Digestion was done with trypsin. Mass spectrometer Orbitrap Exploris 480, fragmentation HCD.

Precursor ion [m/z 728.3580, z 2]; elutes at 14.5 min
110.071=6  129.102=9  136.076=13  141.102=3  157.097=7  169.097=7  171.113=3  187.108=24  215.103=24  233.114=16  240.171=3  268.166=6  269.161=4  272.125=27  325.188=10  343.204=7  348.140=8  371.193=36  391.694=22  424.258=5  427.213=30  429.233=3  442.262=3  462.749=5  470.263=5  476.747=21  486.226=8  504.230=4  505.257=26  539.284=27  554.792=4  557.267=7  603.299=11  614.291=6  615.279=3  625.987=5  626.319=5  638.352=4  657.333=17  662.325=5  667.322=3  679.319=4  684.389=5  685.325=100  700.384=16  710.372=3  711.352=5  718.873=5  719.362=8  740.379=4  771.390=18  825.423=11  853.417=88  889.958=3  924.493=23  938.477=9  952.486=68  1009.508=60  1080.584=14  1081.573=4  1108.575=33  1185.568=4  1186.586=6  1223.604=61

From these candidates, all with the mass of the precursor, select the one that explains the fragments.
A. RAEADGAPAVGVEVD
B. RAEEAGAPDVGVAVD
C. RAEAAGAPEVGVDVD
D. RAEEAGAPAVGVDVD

D, sequence RAEEAGAPAVGVDVD.

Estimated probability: 0.99
Peaks accounted for:
* 129.102 = int(VG-28)
* 141.102 = int(AP-28)
* 157.097 = int(VG)
* 169.097 = int(AP)
* 171.113 = int(AV)
* 215.103 = y2-18
* 233.114 = y2
* 268.166 = int(PAV)
* 272.125 = int(GVD)
* 325.188 = int(PAVG)
* 348.140 = y3
* 371.193 = int(VGVD)
* 391.694 = b8^2+
* 424.258 = int(PAVGV)
* 427.213 = b9^2+
* 476.747 = b10^2+
* 486.226 = b4
* 504.230 = y5
* 505.257 = b11^2+
* 539.284 = int(PAVGVD)
* 554.792 = b12^2+
* 557.267 = b5
* 603.299 = y6
* 614.291 = b6
* 657.333 = a7
* 667.322 = b7-18
* 685.325 = b7
* 771.390 = y8
* 825.423 = a9
* 853.417 = b9
* 924.493 = a10
* 952.486 = b10
* 1009.508 = b11
* 1080.584 = a12
* 1108.575 = b12
* 1223.604 = b13